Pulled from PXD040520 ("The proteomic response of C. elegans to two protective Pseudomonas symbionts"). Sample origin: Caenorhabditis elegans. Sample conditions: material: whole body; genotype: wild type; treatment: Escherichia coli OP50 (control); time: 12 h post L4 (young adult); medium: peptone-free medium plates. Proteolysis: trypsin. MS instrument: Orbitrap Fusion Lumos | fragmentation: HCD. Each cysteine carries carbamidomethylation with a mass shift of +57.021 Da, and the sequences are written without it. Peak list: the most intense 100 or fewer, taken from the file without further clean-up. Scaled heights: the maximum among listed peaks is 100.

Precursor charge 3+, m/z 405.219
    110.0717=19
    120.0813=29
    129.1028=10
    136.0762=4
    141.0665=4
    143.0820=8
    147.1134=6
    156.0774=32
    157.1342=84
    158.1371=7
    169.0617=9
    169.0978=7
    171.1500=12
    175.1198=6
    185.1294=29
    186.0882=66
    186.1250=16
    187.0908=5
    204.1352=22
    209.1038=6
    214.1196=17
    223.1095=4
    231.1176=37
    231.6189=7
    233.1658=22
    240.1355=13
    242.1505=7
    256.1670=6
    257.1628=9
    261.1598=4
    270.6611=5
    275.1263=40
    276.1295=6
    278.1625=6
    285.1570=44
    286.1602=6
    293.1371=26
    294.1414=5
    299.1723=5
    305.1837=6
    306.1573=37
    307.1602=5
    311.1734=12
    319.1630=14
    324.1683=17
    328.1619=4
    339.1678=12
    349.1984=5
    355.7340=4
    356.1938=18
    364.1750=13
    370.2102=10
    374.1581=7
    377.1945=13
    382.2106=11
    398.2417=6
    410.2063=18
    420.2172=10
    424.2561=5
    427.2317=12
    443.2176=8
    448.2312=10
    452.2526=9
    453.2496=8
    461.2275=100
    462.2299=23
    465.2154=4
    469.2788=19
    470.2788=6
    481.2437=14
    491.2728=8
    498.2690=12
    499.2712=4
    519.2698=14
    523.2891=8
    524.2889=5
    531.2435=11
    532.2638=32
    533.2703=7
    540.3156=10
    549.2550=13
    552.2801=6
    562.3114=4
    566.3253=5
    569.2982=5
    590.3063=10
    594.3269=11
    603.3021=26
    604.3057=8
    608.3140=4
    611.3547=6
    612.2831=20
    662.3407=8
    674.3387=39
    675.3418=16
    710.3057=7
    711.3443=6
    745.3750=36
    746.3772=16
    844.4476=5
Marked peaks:
156.0774 → y1
293.1371 → y2
364.1750 → y3
461.2275 → y4
231.1176 → y4^2
532.2638 → y5
603.3021 → y6
674.3387 → y7
745.3750 → y8
844.4476 → y9
185.1294 → b2
256.1670 → b3
370.2102 → b4
469.2788 → b5
540.3156 → b6
611.3547 → b7
275.1263 → y2-H2O
443.2176 → y4-H2O
452.2526 → b5-NH3
523.2891 → b6-NH3
594.3269 → b7-NH3
157.1342 → a2
143.0820 → int(AA)
169.0978 → int(AP)
186.0882 → int(AN)
186.1250 → int(NV-CO)
209.1038 → int(AH)
214.1196 → int(NV)
240.1355 → int(AAP)
242.1505 → int(VAA)
285.1570 → int(ANV)
299.1723 → int(IAN)
306.1573 → int(PAH)
311.1734 → int(AAAP)
356.1938 → int(ANVA)
377.1945 → int(APAH)
398.2417 → int(IANV)
110.0717 → imm(H)
158.1371 → a2 13C
187.0908 → int(AN) 13C
231.6189 → y4^2 13C
276.1295 → y2-H2O 13C
286.1602 → int(ANV) 13C
294.1414 → y2 13C
307.1602 → int(PAH) 13C
462.2299 → y4 13C
470.2788 → b5 13C
524.2889 → b6-NH3 13C
533.2703 → y5 13C
604.3057 → y6 13C
675.3418 → y7 13C
746.3772 → y8 13C
Possible peptides:
#1 AIANVAAAAPAHH: secure, 99%
Chemical formula: C53H84N18O15; Matched intensity: 69%; Bonds covered: 11 of 12; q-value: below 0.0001; Protein match: ATP synthase subunit e, mitochondrial (CELE_F44E5.1, Q9XU97); Location: 66-78; Organism: Caenorhabditis elegans; Residues the ladder does not order: A1-I2